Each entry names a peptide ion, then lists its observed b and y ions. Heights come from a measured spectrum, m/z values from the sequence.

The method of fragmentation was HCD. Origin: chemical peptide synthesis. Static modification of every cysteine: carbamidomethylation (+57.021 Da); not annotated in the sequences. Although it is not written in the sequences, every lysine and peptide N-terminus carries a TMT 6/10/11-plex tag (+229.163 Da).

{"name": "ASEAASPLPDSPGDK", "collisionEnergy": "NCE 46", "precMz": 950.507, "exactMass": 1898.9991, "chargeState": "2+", "data": {"301.207": [47, "b1"], "376.276": [68, "y1"], "388.239": [38, "b2"], "517.282": [100, "b3"], "548.324": [7, "y3"], "588.319": [74, "b4"], "645.377": [27, "y4"], "659.356": [38, "b5"], "732.409": [18, "y5"], "746.388": [20, "b6"], "843.441": [2, "b7"], "847.436": [2, "y6"], "944.489": [7, "y7"], "956.525": [1, "b8"]}}

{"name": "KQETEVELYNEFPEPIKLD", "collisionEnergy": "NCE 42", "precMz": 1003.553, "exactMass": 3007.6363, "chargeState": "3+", "data": {"294.218": [1, "b1(2+)"], "358.247": [2, "b2(2+)"], "407.765": [3, "y5(2+)"], "422.768": [16, "b3(2+)"], "473.292": [13, "b4(2+)"], "537.813": [90, "b5(2+)"], "587.348": [40, "b6(2+)"], "587.428": [9, "b1"], "604.387": [24, "y3"], "651.869": [100, "b7(2+)"], "708.411": [22, "b8(2+)"], "715.487": [6, "b2"], "717.471": [6, "y4"], "789.943": [4, "b9(2+)"], "814.524": [42, "y5"], "844.529": [6, "b3"], "846.964": [2, "b10(2+)"], "918.485": [2, "y13(2+)"], "943.566": [4, "y6"], "945.577": [5, "b4"], "1040.619": [13, "y7"], "1074.620": [15, "b5"], "1173.688": [7, "b6"], "1187.687": [3, "y8"], "1302.731": [11, "b7"], "1415.815": [2, "b8"]}}

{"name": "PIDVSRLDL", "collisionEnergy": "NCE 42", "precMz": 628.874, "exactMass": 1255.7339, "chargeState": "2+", "data": {"132.102": [7, "y1"], "247.129": [12, "y2"], "440.307": [17, "b2"], "449.271": [28, "b6(2+)"], "505.813": [7, "b7(2+)"], "555.334": [100, "b3"], "563.327": [27, "b8(2+)"], "603.346": [7, "y5"], "654.402": [32, "b4"], "702.414": [49, "y6"], "741.434": [17, "b5"], "817.441": [13, "y7"], "930.525": [5, "y8"]}}

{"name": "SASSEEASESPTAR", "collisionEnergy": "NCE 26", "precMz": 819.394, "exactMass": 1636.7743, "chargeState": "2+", "data": {"175.119": [28, "y1"], "317.202": [21, "b1"], "388.239": [23, "b2"], "444.257": [13, "y4"], "475.271": [15, "b3"], "531.289": [100, "y5"], "562.303": [9, "b4"], "660.331": [4, "y6"], "691.346": [24, "b5"], "747.363": [12, "y7"], "891.426": [16, "b7"], "947.443": [22, "y9"], "978.458": [12, "b8"], "1076.485": [10, "y10"], "1107.500": [85, "b9"], "1163.517": [12, "y11"], "1194.532": [34, "b10"], "1250.550": [24, "y12"], "1463.670": [16, "b13"]}}

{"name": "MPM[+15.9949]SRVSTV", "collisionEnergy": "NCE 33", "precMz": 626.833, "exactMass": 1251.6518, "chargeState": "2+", "data": {"118.086": [1, "y1"], "219.134": [9, "y2"], "306.166": [3, "y3"], "361.211": [100, "b1"], "424.720": [12, "b5(2+)"], "446.731": [6, "y8(2+)"], "474.254": [4, "b6(2+)"], "517.770": [4, "b7(2+)"], "561.336": [9, "y5"], "568.294": [13, "b8(2+)"], "605.299": [13, "b3"], "648.367": [5, "y6"], "892.456": [42, "y8"], "1034.532": [8, "b7"]}}